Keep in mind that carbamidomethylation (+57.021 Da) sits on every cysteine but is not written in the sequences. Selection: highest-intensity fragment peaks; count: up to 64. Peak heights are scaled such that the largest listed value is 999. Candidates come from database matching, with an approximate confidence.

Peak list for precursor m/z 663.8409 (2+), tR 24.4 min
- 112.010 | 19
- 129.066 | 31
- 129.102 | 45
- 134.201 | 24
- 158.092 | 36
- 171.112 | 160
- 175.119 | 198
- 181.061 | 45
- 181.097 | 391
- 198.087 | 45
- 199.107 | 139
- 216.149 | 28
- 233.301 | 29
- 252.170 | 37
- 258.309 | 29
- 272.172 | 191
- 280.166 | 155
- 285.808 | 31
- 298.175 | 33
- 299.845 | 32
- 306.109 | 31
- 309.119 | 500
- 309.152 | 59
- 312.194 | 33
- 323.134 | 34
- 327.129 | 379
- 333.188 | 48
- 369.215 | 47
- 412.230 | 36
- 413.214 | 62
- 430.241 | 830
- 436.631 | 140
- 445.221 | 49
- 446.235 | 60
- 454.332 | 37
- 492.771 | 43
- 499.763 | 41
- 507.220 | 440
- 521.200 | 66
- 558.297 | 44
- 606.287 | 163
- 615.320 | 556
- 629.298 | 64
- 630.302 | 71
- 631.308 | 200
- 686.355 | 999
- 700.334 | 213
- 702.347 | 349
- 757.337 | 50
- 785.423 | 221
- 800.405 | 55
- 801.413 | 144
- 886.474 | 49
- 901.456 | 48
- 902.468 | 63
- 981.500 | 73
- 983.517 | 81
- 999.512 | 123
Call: QSQPTVAGQPSAR
Confidence: 99%
Other possibilities: n/a
PTMs: none
Molecular formula: C54H91N19O20
Error: -1.2 ppm
Matched intensity: 55%
Cleavages seen: 9 of 12
Protein match: Receptor-type tyrosine-protein phosphatase-like N (PTPRN, Q16849)
Order taken from the database: Q1-Q3, S11-A12
Explained peaks: y7 (686.355), y4 (430.241), y6 (615.320), internal-PT-H2O (181.097), b3-NH3 (327.129), y8 (785.423), y1 (175.119), internal-VA (171.112), internal-PTV-H2O (280.166), internal-PT (199.107), y10 (983.517), y4-NH3 (413.214), y9 (886.474), y3 (333.188), internal-PTVA (369.215), b2-H2O (198.087), y5 (558.297), y4-H2O (412.230), y1-NH3 (158.092), internal-PTV (298.175), internal-AG (129.066)

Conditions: The material is from Homo sapiens. Fragmentation was carried out by HCD.